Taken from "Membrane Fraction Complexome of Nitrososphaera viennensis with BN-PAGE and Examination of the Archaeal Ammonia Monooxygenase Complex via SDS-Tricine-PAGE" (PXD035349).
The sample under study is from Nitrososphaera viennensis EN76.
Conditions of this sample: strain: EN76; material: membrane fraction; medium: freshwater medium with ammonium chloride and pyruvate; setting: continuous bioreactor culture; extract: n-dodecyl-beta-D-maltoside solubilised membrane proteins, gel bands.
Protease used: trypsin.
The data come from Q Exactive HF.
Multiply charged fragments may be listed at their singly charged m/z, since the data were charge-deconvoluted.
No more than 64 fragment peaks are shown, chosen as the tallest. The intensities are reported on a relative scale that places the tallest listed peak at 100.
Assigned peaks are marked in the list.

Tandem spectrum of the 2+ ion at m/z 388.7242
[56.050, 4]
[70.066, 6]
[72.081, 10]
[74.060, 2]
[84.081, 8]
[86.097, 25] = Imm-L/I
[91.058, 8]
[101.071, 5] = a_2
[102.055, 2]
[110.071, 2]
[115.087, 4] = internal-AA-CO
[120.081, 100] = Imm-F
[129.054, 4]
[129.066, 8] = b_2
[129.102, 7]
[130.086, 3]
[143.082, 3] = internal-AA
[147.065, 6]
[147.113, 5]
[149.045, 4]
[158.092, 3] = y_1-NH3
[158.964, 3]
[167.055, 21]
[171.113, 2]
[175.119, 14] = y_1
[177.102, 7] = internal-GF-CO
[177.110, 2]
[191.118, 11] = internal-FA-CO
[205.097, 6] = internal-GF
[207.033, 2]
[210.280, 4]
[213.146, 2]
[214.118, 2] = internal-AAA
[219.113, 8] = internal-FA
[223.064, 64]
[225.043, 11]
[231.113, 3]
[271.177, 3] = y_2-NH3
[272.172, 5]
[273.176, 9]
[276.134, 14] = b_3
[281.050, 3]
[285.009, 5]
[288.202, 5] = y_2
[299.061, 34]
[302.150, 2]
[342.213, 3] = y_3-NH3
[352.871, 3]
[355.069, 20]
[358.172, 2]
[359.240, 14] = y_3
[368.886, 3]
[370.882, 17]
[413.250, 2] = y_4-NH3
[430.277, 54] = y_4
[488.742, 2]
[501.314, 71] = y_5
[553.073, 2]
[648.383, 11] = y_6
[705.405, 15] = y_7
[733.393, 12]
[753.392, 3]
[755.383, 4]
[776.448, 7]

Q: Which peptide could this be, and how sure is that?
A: AGFAAALR - confident

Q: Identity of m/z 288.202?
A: What appears at m/z 288.202 is y_2, namely the last 2 residues (LR), charge 1+.